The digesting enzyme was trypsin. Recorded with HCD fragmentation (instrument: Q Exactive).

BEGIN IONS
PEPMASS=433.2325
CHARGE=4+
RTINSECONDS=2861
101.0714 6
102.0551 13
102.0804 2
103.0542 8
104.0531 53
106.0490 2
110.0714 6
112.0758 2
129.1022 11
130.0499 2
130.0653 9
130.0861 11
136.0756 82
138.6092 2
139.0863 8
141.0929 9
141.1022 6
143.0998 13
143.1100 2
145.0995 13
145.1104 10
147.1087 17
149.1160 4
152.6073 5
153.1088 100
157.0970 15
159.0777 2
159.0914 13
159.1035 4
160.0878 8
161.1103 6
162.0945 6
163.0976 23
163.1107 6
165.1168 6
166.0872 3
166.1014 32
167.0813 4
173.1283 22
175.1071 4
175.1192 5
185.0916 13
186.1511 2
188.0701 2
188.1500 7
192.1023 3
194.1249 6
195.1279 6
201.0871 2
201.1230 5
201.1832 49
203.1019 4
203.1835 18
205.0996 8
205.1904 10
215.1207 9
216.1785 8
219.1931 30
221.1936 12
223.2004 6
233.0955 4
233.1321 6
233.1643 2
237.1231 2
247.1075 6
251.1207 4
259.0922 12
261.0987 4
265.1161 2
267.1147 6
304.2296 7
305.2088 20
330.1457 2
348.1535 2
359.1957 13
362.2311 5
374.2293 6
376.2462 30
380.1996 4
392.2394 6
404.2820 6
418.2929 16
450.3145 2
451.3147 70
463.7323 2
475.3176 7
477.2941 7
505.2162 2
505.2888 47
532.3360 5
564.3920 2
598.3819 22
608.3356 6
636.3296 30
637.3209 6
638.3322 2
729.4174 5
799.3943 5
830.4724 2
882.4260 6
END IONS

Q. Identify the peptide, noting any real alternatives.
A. (itraq8)-AEMYTTMFK(itraq8)
Posterior probability: 99%
Other contenders: nothing close

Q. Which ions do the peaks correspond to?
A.
Imm-E: 102.0551
Imm-M: 104.0531
Imm-Y: 136.0756
intact tag: 305.2088
b1: 376.2462
y1: 451.3147
a2: 477.2941
b2: 505.2888
y2: 598.3819
a3: 608.3356
b3: 636.3296
y3: 729.4174
b4: 799.3943
y4: 830.4724
b5-H2O: 882.4260

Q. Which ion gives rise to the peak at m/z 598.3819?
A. The ion y2 accounts for m/z 598.3819: the last 2 residues (FK), charge 1+.

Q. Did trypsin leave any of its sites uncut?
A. No, none.

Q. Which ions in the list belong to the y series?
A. y1, y2, y3 and y4.

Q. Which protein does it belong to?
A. Uncharacterized protein (PCOR1329_LOCUS47533, A0ABN9UD79, Prorocentrum cordatum), residues 57 to 65.